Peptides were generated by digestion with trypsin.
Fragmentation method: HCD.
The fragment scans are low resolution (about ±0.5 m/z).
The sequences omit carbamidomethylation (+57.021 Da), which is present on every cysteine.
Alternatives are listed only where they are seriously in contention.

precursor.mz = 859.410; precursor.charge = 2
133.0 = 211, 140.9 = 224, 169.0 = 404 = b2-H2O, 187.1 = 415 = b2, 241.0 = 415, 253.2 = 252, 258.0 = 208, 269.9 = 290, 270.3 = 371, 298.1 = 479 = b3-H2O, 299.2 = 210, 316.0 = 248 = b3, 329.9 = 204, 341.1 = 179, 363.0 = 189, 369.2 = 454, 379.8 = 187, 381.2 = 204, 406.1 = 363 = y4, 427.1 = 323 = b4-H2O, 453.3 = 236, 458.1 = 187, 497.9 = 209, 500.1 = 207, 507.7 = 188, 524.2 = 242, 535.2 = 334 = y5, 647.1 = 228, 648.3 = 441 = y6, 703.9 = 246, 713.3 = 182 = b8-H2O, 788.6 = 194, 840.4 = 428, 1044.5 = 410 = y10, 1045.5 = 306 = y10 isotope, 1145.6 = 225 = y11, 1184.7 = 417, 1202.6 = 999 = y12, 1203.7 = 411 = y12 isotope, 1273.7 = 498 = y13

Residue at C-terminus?
It is lysine (K).

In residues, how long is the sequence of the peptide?
Length: 17 residues.

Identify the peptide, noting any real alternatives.
* EGEEAGTGEPLLEATSK | 99%

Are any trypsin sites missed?
Missed sites: 0.

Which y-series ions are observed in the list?
y4, y5, y6, y10, y11, y12 and y13.